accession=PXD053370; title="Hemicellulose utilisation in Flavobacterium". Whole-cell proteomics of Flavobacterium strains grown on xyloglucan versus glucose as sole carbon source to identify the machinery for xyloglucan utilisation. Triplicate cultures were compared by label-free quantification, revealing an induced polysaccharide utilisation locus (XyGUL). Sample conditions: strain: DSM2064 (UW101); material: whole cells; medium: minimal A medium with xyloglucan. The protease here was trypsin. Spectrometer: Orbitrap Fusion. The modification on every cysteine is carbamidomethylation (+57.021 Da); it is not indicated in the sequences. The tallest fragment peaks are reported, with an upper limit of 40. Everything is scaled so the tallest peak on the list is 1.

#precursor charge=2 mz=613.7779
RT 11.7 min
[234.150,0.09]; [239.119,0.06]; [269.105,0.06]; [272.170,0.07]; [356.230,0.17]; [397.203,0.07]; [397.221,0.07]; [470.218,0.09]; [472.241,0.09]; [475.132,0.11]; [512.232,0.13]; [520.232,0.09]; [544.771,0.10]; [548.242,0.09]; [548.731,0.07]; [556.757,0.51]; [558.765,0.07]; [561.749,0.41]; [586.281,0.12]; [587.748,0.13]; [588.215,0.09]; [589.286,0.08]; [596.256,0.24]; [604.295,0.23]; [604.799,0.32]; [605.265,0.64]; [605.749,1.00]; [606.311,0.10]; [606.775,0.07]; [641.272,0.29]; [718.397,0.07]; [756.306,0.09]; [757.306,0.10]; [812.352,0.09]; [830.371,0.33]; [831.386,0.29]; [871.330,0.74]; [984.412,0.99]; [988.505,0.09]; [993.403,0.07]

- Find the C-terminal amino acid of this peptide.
  The residue is lysine (K).

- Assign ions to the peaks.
  - 356.230: b3
- 397.203: y3
- 472.241: int. KIDD
- 475.132: int. DDED
- 512.232: y4
- 548.242: y9-NH3 2+
- 556.757: y9 2+
- 586.281: b5
- 605.265: prec-NH3 2+
- 641.272: y5
- 756.306: y6
- 812.352: b7-H2O
- 871.330: y7
- 984.412: y8
- 993.403: b8

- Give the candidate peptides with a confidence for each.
  NKIDDEDYSK, probability 99%

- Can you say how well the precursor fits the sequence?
  The deviation from the calculated m/z of 613.7804 is -4.1 ppm.

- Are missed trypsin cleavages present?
  The enzyme failed to cut after K2, giving a count of 1.

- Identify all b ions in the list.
  b3, b5 and b8.

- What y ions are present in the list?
  y3, y4, y5, y6, y7, y8 and y9.